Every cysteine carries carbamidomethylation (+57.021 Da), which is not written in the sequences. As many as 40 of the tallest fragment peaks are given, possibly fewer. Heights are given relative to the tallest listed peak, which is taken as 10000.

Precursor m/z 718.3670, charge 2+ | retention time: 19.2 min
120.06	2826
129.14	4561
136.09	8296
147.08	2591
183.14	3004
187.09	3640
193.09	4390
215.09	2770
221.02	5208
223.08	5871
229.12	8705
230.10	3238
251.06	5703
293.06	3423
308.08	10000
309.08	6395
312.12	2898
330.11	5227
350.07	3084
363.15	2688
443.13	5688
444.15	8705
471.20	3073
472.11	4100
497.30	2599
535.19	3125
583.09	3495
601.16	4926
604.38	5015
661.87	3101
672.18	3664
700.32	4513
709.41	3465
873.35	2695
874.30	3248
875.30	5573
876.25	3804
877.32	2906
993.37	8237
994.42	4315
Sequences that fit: {"IDTLGTYHGMSLK": "very high, 99%"}
Elemental formula: C63H102N16O20S; Theoretical neutral mass: 1434.7177 Da; Explained intensity: 41%; Cleavages seen: 8 of 12; Protein: Hyrax (hyx, Q9VHI1); Residues: 310-322
Labelled peaks:
120.06	2826 unassigned
129.14	4561 unassigned
136.09	8296 imm Y
147.08	2591 y(1)
183.14	3004 unassigned
187.09	3640 unassigned
193.09	4390 unassigned
215.09	2770 unassigned
221.02	5208 unassigned
223.08	5871 unassigned
229.12	8705 b(2)
230.10	3238 unassigned
251.06	5703 unassigned
293.06	3423 unassigned
308.08	10000 unassigned
309.08	6395 unassigned
312.12	2898 b(3)-H2O
330.11	5227 b(3)
350.07	3084 unassigned
363.15	2688 unassigned
443.13	5688 b(4)
444.15	8705 unassigned
471.20	3073 unassigned
472.11	4100 unassigned
497.30	2599 y(9)++
535.19	3125 y(5)
583.09	3495 unassigned
601.16	4926 b(6)
604.38	5015 y(11)++
661.87	3101 y(12)++
672.18	3664 y(6)
700.32	4513 unassigned
709.41	3465 precursor-H2O++
873.35	2695 a(8)
874.30	3248 unassigned
875.30	5573 unassigned
876.25	3804 unassigned
877.32	2906 unassigned
993.37	8237 y(9)
994.42	4315 y(9) M+1

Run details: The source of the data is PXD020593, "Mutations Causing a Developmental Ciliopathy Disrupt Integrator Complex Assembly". Species listed for the study: Drosophila melanogaster and Homo sapiens. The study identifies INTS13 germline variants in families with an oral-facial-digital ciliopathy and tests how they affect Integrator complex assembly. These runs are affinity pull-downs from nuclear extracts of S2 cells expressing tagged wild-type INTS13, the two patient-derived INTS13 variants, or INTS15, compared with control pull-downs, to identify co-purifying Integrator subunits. The sample: strain: S2. Cleavage enzyme: trypsin. Acquisition was done on Orbitrap Fusion. The fragment scans are low resolution (about ±0.5 m/z).